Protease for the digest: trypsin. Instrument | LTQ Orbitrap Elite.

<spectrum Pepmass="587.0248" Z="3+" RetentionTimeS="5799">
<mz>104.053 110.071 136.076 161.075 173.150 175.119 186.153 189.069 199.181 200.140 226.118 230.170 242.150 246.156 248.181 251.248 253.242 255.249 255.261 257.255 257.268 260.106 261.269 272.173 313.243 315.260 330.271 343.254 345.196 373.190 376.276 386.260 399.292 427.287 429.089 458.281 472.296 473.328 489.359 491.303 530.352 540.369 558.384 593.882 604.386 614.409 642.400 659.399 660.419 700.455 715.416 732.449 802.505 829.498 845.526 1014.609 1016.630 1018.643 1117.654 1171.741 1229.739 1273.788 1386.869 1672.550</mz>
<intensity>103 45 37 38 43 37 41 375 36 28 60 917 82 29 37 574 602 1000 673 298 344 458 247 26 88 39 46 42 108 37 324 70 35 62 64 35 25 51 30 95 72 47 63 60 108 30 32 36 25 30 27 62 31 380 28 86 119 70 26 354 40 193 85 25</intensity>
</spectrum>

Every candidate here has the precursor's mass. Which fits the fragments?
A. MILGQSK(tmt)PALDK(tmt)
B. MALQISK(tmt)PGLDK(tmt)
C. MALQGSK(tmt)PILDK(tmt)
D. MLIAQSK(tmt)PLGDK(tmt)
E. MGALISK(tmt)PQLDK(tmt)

Chosen: E (MGALISK(tmt)PQLDK(tmt)).

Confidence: almost certain
Ions assigned:
Imm-M 104.053
a2 161.075
b2 189.069
cleaved tag 230.170
GAL internal 242.150
y2^2 246.156
b3 260.106
a4 345.196
b4 373.190
y1 376.276
y2 491.303
ISK(tmt)-H2O internal 540.369
ISK(tmt) internal 558.384
y6^2 593.882
y3 604.386
y4-NH3 715.416
y4 732.449
y5 829.498
y7 1273.788
y8 1386.869